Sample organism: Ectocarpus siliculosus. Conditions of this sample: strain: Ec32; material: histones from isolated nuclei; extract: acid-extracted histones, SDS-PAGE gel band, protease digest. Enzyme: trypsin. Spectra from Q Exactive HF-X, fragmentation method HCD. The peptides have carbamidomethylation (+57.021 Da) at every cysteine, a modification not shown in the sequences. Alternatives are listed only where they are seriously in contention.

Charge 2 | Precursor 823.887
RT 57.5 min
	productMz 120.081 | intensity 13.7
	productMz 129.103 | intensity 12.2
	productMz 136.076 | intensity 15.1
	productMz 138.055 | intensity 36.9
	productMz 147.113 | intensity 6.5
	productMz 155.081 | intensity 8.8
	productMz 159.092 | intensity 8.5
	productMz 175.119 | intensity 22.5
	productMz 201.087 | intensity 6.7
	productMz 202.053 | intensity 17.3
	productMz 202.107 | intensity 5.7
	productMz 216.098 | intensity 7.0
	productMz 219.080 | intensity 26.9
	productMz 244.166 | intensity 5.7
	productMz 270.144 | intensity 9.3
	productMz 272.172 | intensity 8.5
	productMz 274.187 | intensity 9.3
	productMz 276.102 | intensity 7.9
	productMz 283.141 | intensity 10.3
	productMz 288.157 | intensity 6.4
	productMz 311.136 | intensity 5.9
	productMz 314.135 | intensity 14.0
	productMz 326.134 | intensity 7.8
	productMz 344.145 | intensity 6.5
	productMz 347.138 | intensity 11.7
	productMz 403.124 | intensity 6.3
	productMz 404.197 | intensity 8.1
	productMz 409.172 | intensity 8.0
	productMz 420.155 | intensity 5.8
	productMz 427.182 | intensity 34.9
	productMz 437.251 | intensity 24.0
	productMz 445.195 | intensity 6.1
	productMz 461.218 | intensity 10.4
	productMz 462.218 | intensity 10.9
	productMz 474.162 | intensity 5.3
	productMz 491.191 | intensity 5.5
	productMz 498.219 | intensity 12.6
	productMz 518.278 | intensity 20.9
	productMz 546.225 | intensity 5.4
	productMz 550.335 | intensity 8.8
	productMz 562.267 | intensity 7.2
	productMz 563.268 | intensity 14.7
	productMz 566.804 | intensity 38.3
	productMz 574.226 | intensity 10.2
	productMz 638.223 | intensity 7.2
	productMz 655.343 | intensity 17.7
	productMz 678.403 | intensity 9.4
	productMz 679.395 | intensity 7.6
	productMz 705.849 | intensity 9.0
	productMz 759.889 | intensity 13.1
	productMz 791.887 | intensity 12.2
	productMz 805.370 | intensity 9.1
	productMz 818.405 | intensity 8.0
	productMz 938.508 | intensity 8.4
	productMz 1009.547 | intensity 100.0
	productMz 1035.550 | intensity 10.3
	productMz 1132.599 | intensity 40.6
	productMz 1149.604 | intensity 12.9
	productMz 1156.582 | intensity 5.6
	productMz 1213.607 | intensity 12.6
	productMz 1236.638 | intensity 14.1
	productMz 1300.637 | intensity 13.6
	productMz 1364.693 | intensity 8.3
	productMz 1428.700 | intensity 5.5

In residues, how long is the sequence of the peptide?
Length: 14 residues.

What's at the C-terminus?
R (arginine).

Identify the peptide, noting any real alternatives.
AM[+15.9949]QSGM[+15.9949]PSFQIYVR [99%]

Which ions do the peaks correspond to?
1009.55  y8
219.08  b2
437.25  y3
175.12  y1
136.08  immonium Y
1236.64  y11-CH4SO
120.08  immonium F
1300.64  y11
1149.60  y10-CH4SO
1213.61  y10
791.89  p-CH4SO(2+)
347.14  b3
283.14  b3-CH4SO
574.23  b6-CH4SO
274.19  y2
705.85  y12-H2O(2+)
155.08  b2-CH4SO
550.34  y4
1364.69  y12-CH4SO
638.22  b6
420.16  internal M[+15.9949]QSG
1156.58  y9
1428.70  y12
491.19  b5
474.16  b5-NH3

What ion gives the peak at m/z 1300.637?
The signal at m/z 1300.637 corresponds to y11, namely the last 11 residues (SGMPSFQIYVR), charge 1+.

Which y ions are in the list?
y1, y2, y3, y4, y8, y9, y10, y11 and y12.

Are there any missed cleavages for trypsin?
No site was missed.